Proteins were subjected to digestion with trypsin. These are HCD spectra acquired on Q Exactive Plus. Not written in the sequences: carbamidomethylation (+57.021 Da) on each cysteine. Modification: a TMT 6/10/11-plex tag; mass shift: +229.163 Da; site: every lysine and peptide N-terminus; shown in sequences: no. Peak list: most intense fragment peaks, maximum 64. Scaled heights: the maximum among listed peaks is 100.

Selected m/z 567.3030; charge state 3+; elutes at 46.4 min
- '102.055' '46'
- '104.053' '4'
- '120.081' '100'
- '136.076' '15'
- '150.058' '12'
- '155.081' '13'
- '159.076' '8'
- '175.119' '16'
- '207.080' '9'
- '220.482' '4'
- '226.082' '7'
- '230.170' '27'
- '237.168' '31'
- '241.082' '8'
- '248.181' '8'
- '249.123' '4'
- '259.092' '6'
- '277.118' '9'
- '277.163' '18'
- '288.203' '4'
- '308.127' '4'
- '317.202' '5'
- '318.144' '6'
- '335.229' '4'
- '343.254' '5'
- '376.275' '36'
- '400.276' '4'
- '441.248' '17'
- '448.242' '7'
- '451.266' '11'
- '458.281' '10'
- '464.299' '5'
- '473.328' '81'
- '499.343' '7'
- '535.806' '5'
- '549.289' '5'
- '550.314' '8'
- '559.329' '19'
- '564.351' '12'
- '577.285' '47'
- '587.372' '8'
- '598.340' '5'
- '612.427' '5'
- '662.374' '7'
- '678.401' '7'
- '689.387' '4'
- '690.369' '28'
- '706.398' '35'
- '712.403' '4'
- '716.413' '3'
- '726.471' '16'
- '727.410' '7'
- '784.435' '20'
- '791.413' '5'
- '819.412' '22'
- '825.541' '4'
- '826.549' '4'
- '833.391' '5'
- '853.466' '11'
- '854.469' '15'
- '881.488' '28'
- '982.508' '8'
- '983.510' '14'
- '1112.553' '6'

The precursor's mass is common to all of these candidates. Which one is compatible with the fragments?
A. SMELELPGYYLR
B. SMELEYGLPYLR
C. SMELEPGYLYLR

The peptide is SMELEPGYLYLR (C).

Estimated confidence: confident, 99%
Peak annotations:
imm E	102.055
imm M	104.053
imm Y	136.076
y_1	175.119
cleaved tag	230.170
y_2	288.203
b_1	317.202
internal PGY	318.144
y_7^2	441.248
b_2	448.242
y_3	451.266
a_3	549.289
y_4	564.351
b_3	577.285
a_4	662.374
b_4	690.369
y_5	727.410
y_6	784.435
a_5	791.413
b_5	819.412
y_7	881.488